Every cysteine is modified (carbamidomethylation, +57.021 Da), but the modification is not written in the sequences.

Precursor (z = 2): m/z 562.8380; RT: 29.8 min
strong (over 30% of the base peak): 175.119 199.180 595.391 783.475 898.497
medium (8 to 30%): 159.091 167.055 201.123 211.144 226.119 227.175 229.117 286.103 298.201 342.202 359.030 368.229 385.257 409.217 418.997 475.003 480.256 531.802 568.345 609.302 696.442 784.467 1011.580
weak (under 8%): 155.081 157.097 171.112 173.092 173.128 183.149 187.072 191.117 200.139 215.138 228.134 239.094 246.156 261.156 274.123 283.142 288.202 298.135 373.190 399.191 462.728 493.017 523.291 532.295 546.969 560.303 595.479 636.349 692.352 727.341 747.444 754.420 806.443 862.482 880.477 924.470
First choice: LLDSTPIPLR (99%)
Share of listed intensity explained: 56%; Backbone bonds with an ion: 8 of 9; Observed mass: 1123.661 Da; Order not shown by the fragments: P6-I7
Annotation: [(175.119, "y1"), (183.149, "int. PI-CO"), (199.180, "a2"), (201.123, "int. LD-CO"), (211.144, "int. PI"), (227.175, "b2"), (229.117, "int. LD"), (288.202, "y2"), (298.201, "y5²⁺"), (342.202, "b3"), (368.229, "y3-NH3"), (385.257, "y3"), (595.391, "y5"), (696.442, "y6"), (783.475, "y7"), (880.477, "y8-H2O"), (898.497, "y8"), (1011.580, "y9")]

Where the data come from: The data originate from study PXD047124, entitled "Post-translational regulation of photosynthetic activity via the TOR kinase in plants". Sample source (organism): Nicotiana benthamiana. Conditions of this sample: material: leaf; treatment: biotin labelling; time: 30 min; extract: streptavidin enrichment of biotinylated proteins. Enzyme used for proteolysis: trypsin. Data were collected with HCD fragmentation on Q Exactive.